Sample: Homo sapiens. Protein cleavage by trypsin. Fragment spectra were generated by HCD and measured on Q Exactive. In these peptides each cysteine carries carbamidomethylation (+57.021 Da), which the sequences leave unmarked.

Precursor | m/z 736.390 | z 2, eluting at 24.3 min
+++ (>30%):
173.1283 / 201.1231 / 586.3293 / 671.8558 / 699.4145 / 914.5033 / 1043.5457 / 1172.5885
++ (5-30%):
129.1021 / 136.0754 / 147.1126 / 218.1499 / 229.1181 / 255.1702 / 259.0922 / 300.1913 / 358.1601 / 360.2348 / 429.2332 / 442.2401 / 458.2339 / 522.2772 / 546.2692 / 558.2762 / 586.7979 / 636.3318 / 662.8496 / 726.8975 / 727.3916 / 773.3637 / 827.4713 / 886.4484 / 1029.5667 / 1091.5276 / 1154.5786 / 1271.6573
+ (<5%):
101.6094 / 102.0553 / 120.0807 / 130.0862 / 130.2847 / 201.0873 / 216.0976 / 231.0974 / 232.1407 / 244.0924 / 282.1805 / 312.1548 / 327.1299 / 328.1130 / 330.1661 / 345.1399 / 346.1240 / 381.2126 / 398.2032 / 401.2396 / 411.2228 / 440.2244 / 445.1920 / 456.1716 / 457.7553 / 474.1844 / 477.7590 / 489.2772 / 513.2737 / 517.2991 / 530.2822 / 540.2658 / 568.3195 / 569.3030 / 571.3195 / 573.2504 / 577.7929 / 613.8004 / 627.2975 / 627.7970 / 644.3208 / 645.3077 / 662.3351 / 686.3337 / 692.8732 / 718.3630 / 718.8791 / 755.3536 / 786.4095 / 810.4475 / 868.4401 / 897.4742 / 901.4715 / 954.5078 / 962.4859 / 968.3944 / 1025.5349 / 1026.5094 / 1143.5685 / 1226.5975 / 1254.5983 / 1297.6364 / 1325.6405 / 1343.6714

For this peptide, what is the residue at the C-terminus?
It is lysine (K).

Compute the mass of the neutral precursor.
The value is 1470.765 Da, the product of (m/z − 1.00728) and 2.

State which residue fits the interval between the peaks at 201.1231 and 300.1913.
The observed gap, 99.0682, agrees with the residue mass of valine (V), 99.0684.

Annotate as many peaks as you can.
147.1126 = y1 +K, 360.2348 = y3 +GR, 489.2772 = y4 +E, 586.3293 = y5 +P, 699.4145 = y6 +L, 827.4713 = y7 +Q, 914.5033 = y8 +S, 457.7553 = y8++, 1043.5457 = y9 +E, 522.2772 = y9++, 1172.5885 = y10 +E, 586.7979 = y10++, 1271.6573 = y11 +V, 636.3318 = y11++, 692.8732 = y12++ +L, 201.1231 = b2 +SL, 300.1913 = b3 +V, 429.2332 = b4 +E, 558.2762 = b5 +E, 645.3077 = b6 +S, 773.3637 = b7 +Q, 886.4484 = b8 +L, 129.1021 = y1-H2O, 130.0862 = y1-NH3, 568.3195 = y5-H2O, 569.3030 = y5-NH3, 810.4475 = y7-NH3, 897.4742 = y8-NH3, 1025.5349 = y9-H2O, 513.2737 = y9-H2O++, 1154.5786 = y10-H2O, 577.7929 = y10-H2O++, 282.1805 = b3-H2O, 411.2228 = b4-H2O, 540.2658 = b5-H2O, 627.2975 = b6-H2O, 755.3536 = b7-H2O, 868.4401 = b8-H2O, 173.1283 = a2, 401.2396 = a4, 530.2822 = a5, 727.3916 = parent-H2O++, 216.0976 = internal SQ, 229.1181 = internal VE, 231.0974 = internal EE-CO, 259.0922 = internal EE, 327.1299 = internal ESQ-H2O, 328.1130 = internal EES-H2O, 345.1399 = internal ESQ, 346.1240 = internal EES, 358.1601 = internal VEE, 440.2244 = internal PEGR, 445.1920 = internal VEES, 474.1844 = internal EESQ, 102.0553 = Imm-E

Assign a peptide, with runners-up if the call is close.
1. SLVEESQLPEGRK, probability 99%

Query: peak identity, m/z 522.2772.
The signal at m/z 522.2772 corresponds to y9++, namely the last 9 residues (ESQLPEGRK), charge 2+.

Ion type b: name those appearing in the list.
b2, b3, b4, b5, b6, b7 and b8.